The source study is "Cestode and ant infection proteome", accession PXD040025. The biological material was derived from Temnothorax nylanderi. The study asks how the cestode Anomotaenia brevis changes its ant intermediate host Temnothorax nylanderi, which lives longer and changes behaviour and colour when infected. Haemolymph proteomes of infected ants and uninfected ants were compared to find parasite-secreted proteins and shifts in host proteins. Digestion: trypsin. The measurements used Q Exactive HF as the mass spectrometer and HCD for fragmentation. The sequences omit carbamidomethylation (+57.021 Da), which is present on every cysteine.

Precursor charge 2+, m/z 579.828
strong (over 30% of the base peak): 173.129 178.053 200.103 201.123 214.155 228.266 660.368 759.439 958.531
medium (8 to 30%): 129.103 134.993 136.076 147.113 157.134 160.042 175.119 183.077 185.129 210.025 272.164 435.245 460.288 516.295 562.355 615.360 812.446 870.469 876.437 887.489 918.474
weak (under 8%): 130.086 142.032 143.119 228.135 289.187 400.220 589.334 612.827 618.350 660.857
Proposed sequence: SIAQVAETLAR
Conf.: 99%
PTMs: none; Elemental formula: C49H87N15O17; Monoisotopic mass: 1157.6404 Da; Intensity explained: 57%; Precursor neutral mass: 1157.641 Da; Residues the ladder does not order: S1-I2, T8-A10
Marked peaks:
a2+: 173.129
y6+: 660.368
y7+: 759.439
b2+: 201.123
y9+: 958.531
int. AQ: 200.103
y8+: 887.489
int. IA: 185.129
y4+: 460.288
y1+: 175.119
b3+: 272.164
int. IA-CO: 157.134
y8-NH3+: 870.469
y8-H2O++: 435.245
y5+: 589.334
int. QV: 228.135
b4+: 400.220